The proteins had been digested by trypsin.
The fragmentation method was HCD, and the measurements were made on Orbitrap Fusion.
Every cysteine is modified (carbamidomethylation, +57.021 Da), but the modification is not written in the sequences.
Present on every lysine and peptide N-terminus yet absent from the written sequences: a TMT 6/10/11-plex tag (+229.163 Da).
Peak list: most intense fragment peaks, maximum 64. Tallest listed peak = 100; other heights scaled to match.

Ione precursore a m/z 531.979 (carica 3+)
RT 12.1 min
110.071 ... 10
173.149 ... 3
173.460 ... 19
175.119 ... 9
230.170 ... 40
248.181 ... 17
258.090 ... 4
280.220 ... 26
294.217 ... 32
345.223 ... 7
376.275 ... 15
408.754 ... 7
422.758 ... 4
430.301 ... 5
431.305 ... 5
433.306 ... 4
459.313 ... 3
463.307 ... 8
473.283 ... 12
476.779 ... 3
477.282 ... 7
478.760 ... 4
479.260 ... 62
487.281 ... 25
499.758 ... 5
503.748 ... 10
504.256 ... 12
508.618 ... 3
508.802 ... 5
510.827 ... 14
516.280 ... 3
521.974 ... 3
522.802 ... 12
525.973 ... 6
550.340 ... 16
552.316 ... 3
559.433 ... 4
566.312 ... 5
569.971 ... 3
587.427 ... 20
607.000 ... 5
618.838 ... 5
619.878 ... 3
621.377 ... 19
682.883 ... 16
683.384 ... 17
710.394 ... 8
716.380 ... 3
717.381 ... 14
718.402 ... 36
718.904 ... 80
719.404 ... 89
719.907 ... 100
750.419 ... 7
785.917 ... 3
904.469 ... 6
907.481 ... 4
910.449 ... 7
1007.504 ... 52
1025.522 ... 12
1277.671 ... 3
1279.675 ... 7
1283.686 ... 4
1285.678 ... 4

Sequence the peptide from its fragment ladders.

The precursor, m/z 531.979 with charge state 3+, has neutral mass 1592.915 Da.

The y ions, taken from the C-terminus, build up from water plus a proton (19.018):
y1 376.275: +357.257 = K(+229.16)
y2 463.307: +87.032 = S
y3 550.340: +87.033 = S
y4 621.377: +71.037 = A
y5 750.419: +129.042 = E
y6 910.449: +160.030 = C(+57.02)
y7 1007.504: +97.055 = P
How far from the last y ion to MH+? 586.42 = K(+229.16) with the terminal +229.16

It matches KPCEASSK, which is 1592.916 Da by calculation.

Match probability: 99%
Fragment annotation:
  230.170 intact tag
  294.217 b1++
  376.275 y1
  422.758 b3++
  463.307 y2
  487.281 b4++
  504.256 y7++
  522.802 b5++
  525.973 prec-H2O+++
  550.340 y3
  559.433 a1
  566.312 b6++
  587.427 b1
  621.377 y4
  750.419 y5
  910.449 y6
  1007.504 y7